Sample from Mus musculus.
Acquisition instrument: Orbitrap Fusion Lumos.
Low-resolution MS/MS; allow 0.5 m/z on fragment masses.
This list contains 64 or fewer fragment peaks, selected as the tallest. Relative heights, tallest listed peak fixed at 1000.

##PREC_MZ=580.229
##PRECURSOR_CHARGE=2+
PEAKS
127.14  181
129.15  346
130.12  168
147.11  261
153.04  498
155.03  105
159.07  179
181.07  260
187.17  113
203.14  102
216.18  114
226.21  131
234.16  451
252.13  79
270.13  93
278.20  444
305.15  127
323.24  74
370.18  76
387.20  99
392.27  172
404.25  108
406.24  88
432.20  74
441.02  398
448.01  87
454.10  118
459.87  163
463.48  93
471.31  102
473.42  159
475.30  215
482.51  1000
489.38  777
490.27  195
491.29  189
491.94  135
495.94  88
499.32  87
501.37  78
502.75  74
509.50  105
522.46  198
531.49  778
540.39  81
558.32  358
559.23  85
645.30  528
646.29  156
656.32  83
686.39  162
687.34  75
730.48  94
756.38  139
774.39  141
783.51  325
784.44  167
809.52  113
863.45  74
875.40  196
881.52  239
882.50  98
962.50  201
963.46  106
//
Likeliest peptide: VSTEGS[Phospho]DQEK
ID confidence: likely, 65%
Also possible: VST[Phospho]EGSDQEK - long shot, 30%
From protein: Peptidyl-glycine alpha-amidating monooxygenase (Pam, P97467); Residues: 947-956; Observed mass: 1158.443 Da
Labelled peaks (first sequence):
  129.15 y1-H2O
  147.11 y1
  159.07 a2
  187.17 b2
  270.13 b3-H2O
  323.24 y6-H3PO4++
  387.20 y3-NH3
  404.25 y3
  501.37 y4-H2O
  531.49 parent-H3PO4++
  645.30 y6-H3PO4
  646.29 y6-H3PO4 13C
  686.39 y5
  687.34 y5 13C
  756.38 b7
  774.39 y7-H3PO4
  875.40 y8-H3PO4
  962.50 y9-H3PO4
  963.46 y9-H3PO4 13C